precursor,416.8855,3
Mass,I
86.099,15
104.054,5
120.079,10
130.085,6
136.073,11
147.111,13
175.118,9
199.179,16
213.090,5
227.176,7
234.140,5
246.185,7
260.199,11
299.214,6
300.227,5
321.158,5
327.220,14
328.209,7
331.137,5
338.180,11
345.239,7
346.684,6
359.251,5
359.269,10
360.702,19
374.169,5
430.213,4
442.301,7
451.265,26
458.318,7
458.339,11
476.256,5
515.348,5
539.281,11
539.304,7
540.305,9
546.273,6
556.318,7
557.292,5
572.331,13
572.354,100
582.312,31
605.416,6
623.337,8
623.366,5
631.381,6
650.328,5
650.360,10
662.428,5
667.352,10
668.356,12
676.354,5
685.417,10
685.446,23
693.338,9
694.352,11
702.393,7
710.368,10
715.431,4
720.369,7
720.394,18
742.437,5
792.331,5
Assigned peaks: 86.099: immonium L/I, 104.054: immonium M, 136.073: immonium Y, 175.118: y1+, 299.214: a3+, 321.158: y2-NH3+, 327.220: b3+, 338.180: y2+, 451.265: y3+, 539.304: b5+, 582.312: y4+, 650.328: b6-NH3+, 667.352: b6+, 693.338: y5-NH3+, 710.368: y5+
Top hit: RGLPDQMLYR, firm, 99%
PTMs: none
Chemical formula: C54H89N17O15S
Matched intensity: 26%
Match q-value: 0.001
Protein: Cytochrome c oxidase subunit 7A2-like, mitochondrial (COX7A2L, O14548)
Taxon: Homo sapiens
Measured neutral mass: 1247.635 Da
Order not fixed by the main ion series: R1-L3, P4-D5

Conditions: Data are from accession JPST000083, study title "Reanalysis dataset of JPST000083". The sample originates from Homo sapiens. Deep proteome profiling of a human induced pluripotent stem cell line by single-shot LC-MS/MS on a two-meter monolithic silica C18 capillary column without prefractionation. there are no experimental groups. Sample conditions: strain: 414C2 induced pluripotent stem cell line; material: cells. Protein digestion was performed with trypsin. Recorded on TripleTOF 5600.